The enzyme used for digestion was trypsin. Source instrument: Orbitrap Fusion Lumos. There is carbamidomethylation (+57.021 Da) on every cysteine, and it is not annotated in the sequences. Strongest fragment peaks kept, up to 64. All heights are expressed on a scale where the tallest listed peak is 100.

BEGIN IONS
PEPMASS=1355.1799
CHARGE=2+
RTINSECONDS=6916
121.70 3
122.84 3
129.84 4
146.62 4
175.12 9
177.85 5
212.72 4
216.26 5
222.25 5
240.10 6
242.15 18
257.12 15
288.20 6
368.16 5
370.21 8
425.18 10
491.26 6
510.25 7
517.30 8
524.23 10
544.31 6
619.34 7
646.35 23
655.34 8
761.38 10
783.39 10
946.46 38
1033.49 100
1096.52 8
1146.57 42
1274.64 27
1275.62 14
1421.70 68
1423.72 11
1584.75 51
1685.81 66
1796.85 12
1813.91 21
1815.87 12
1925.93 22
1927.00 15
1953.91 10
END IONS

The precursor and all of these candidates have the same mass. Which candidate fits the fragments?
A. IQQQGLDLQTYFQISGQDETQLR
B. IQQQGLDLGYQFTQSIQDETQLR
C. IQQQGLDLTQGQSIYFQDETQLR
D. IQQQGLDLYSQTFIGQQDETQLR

A - IQQQGLDLQTYFQISGQDETQLR.

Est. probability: 0.99
Labelled peaks:
175.12 y1
242.15 b2
257.12 internal QQ
288.20 y2
370.21 b3
517.30 y4
646.35 y5
761.38 y6
783.39 b7
946.46 y8
1033.49 y9
1146.57 y10
1274.64 y11
1421.70 y12
1584.75 y13
1685.81 y14
1796.85 y15-NH3